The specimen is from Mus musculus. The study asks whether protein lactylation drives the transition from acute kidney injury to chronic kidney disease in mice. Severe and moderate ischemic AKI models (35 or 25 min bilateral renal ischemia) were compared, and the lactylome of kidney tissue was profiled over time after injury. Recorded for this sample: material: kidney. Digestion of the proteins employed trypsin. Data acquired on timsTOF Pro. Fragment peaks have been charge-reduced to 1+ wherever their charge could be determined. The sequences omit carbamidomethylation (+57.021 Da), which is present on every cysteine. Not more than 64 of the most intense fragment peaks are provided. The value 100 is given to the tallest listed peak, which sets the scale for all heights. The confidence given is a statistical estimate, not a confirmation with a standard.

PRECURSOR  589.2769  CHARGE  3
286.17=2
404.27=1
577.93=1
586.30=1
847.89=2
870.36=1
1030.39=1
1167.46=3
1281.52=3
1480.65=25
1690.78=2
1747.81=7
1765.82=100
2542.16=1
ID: AK[+86.0368]SLLHCFQCCGAK
Estimated confidence: uncertain
Runners-up: none
Assignments: 870.36 (y7); 1030.39 (y8); 1167.46 (y9); 1480.65 (y12); 847.89 (y13^2+); 286.17 (b2); 586.30 (b9^2+); 1765.82 (p)